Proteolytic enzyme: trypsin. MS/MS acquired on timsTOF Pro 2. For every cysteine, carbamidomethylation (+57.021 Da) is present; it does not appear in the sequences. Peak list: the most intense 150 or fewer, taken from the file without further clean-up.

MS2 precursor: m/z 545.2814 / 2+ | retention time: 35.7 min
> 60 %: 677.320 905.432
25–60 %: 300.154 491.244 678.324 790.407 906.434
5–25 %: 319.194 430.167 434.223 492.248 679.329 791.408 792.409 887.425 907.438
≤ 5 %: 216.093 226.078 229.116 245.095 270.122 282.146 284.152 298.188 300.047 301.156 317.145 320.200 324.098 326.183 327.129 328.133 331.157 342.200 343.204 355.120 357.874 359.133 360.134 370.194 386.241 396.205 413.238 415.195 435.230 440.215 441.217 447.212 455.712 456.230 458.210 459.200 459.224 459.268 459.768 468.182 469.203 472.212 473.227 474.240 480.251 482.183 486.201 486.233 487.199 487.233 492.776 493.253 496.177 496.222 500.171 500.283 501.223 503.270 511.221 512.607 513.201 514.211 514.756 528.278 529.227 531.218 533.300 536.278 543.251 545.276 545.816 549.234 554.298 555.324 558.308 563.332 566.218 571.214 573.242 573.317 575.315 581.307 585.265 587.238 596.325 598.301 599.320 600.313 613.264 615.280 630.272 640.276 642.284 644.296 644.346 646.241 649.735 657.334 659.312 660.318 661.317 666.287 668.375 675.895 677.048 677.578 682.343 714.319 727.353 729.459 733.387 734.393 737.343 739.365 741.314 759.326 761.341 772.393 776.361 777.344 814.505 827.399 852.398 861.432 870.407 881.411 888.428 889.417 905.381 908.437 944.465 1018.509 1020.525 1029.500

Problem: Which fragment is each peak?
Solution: y3 at 319.19; y4 at 434.22; y5 at 491.24; y6 at 677.32; y7 at 790.41; y8 at 905.43; y9 at 1018.51; b3 at 300.15; b4 at 413.24; b5 at 599.32; y6-H2O at 659.31; y7-H2O at 772.39; y8-H2O at 887.43; b3-H2O at 282.15; b5-H2O at 581.31; p-H2O^2 at 536.28; p^2 at 545.28; internal LD at 229.12; internal LDL at 342.20; internal WGD at 359.13; internal DLW at 415.20; internal WGDA at 430.17; internal LDLW at 528.28; b3 isotope at 301.16; y3 isotope at 320.20; internal WGD isotope at 360.13; y4 isotope at 435.23; y5 isotope at 492.25; y5 2nd isotope at 493.25; y6 isotope at 678.32; y6 2nd isotope at 679.33; y7 isotope at 791.41; y7 2nd isotope at 792.41; y8-H2O isotope at 888.43; y8 isotope at 906.43; y8 2nd isotope at 907.44; y8 3rd isotope at 908.44

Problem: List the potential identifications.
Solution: ALDLWGDATK - 99%

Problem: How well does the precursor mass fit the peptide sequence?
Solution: The expected m/z is 545.2824, making the error -1.8 ppm.